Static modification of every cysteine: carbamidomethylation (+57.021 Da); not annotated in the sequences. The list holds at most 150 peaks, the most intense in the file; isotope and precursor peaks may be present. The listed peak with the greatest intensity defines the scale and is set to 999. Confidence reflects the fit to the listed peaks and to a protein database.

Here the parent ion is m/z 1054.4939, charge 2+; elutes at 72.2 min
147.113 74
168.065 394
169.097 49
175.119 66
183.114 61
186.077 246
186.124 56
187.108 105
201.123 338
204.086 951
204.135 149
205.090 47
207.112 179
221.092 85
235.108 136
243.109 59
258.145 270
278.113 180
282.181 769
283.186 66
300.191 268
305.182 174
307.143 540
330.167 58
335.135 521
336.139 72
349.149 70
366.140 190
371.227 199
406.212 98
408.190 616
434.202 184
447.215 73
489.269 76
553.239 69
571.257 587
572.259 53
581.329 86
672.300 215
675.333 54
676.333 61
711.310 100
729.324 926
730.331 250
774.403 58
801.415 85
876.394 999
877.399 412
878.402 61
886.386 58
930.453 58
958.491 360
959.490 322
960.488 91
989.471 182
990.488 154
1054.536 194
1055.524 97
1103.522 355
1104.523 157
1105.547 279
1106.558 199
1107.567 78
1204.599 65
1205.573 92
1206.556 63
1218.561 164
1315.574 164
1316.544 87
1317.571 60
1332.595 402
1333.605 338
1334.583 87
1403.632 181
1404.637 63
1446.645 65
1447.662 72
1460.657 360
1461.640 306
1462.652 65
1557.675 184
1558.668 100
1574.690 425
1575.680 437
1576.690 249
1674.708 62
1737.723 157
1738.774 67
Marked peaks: 876.394: y7, 729.324: y6, 282.181: b3-H2O, 408.190: y3, 571.257: y4, 307.143: y2, 1575.680: y14 13C, 1574.690: y14, 877.399: y7 13C, 1332.595: y11, 1460.657: y13, 1103.522: y9, 201.123: b2, 1333.605: y11 13C, 258.145: SVA internal, 300.191: b3, 730.331: y6 13C, 1576.690: y14 13C2, 672.300: y5, 371.227: b4, 1557.675: y14-NH3, 989.471: y8, 1403.632: y12, 278.113: YN internal, 207.112: AY-CO internal, 1218.561: y10, 1315.574: y11-NH3, 1104.523: y9 13C, 1737.723: y15, 235.108: AY internal, 187.108: SV internal, 1558.668: y14-NH3 13C, 711.310: y6-H2O, 147.113: y1, 349.149: AYN internal, 553.239: y4-H2O, 283.186: b3-H2O 13C, 1404.637: y12 13C, 183.114: b2-H2O, 878.402: y7 13C2, 243.109: NGA internal, 572.259: y4 13C, 169.097: SV-H2O internal
Peptide: LSVAYNGANDNIFGTYTCK (secure, 99%)
Elemental formula: C92H138N24O31S; Precursor error: +2.5 ppm
Likely co-fragmented peptide: YGNVVELQCDEGYYLTGK, charge 2, m/z 1054.49; its peaks: 204.135: y2, 221.092: b2, 305.182: y3, 335.135: b3, 434.202: b4, 581.329: y5, 801.415: y7, 930.453: y8

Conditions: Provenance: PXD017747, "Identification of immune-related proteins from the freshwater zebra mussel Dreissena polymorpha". In terms of species, the sample is from Dreissena polymorpha. For digestion, trypsin was used. Spectra were acquired on Q Exactive HF.